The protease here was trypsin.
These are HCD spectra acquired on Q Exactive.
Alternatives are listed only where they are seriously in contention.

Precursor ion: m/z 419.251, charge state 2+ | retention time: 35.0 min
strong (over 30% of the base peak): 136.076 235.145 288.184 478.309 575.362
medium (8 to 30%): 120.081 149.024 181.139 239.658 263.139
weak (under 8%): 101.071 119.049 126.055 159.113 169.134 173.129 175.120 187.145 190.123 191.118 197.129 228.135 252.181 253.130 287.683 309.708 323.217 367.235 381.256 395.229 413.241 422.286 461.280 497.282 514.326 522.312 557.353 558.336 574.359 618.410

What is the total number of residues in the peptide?
Residue count: 7.

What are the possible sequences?
YVPPSLR[Label:13C(6)]
Chance of being right: 0.85
Alternative assignments: YVPPSIR[Label:13C(6)] (prob. 0.10)

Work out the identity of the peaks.
immonium Y = 136.076, internal VP-CO = 169.134, y1 = 181.139, internal VP = 197.129, a2 = 235.145, y4 2+ = 239.658, b2 = 263.139, y5 2+ = 288.184, y3 = 381.256, internal PPSL = 395.229, y4-NH3 = 461.280, y4 = 478.309, y5-H2O = 557.353, y5-NH3 = 558.336, y5 = 575.362